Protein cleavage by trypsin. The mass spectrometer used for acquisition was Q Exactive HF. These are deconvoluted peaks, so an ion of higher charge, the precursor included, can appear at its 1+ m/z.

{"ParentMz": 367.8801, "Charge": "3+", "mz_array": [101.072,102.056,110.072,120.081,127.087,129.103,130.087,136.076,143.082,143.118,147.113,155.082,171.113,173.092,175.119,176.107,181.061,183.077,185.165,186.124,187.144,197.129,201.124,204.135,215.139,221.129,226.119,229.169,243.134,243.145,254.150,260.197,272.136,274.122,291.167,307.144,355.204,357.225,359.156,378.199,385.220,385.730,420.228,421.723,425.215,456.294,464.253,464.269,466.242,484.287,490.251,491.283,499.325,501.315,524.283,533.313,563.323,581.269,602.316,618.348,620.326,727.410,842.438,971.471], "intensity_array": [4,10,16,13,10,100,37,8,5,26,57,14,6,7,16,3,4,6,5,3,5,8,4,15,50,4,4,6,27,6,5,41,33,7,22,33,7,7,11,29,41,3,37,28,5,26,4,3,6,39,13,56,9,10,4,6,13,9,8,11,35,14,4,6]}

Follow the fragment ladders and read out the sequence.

With m/z 367.8801 and charge 3+, the precursor has a neutral mass of 1100.618 Da.

The y ladder begins at 19.018 (water plus a proton) and is read from the C-terminus:
y1 147.113: +128.095 = K
y2 260.197: +113.084 = L/I
y4 490.251: +230.054 = tentatively D + D
y5 618.348: +128.097 = K
Difference between MH+ and the last y ion: 483.28 = a stretch of undetermined residues

The b ions, taken from the N-terminus, build up from a proton (1.007):
b2 272.136: +271.129 = a gap that could be D + R
b3 385.220: +113.084 = L/I
b4 484.287: +99.067 = V
b6 727.410: +243.123 = a gap that could be D + K, or R + S
b7 842.438: +115.028 = D
Last b ion to whole peptide (MH+, less water): 241.18 = a gap that could be K + L/I

The complement of y 490.251 lies 115.03 from b 727.410: D

The steps fix [271.129 Da]LVKDDLK, where a mass stands for residues that they leave open. L is written for L/I.

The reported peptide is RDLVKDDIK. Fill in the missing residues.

271.129 Da is RD, whose residues add up to 271.128.
Calculated mass 1100.619 Da; observed 1100.618 Da.

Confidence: 99%
Fragment ions: y1-H2O = 129.103; y1 = 147.113; b3 = 385.220; y2 = 260.197; b4 = 484.287; y1-NH3 = 130.087; b2 = 272.136; b7 2+ = 421.723; a4 = 456.294; b6 = 727.410; y4 = 490.251; int. KDD = 359.156; y5 = 618.348; b6-H2O 2+ = 355.204; a3 = 357.225; b7 = 842.438